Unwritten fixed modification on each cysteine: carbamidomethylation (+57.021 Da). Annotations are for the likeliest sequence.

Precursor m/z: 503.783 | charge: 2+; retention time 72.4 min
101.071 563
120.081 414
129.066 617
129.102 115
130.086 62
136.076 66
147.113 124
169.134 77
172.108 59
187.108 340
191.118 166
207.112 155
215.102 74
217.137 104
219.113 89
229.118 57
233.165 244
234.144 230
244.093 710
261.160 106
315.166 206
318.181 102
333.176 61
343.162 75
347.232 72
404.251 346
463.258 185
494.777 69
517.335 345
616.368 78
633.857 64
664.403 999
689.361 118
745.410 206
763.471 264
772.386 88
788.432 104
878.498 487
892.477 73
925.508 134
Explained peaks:
mz,ion
147.113,y1
234.144,y2
347.232,y3
404.251,y4
517.335,y5
664.403,y6
763.471,y7
878.498,y8
129.066,b2
244.093,b3
343.162,b4
129.102,y1-H2O
130.086,y1-NH3
101.071,a2
315.166,a4
494.777,precursor-H2O 2+
187.108,internal DV-CO
215.102,internal DV
318.181,internal FLG
120.081,imm F
Likeliest peptide: GADVFLGLSK
Estimated confidence: high
Modifications: none
Chemical formula: C46H75N11O14
Cleavages seen: 8 of 9
Measured neutral mass: 1005.551 Da
Order taken from the database: G1-A2
Further peaks fit a co-eluting peptide: LFEALVADK, charge 2, m/z 503.28; its peaks: b2 261.160, y3 333.176, y6 616.368, y7 745.410, y8 892.477

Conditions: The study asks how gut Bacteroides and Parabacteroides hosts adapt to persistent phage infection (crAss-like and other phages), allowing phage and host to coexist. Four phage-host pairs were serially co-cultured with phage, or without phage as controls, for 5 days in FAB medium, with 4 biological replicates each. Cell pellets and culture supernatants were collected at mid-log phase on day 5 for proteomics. Protease for the digest: trypsin. Fragmentation by HCD; spectra measured on Orbitrap Exploris 480.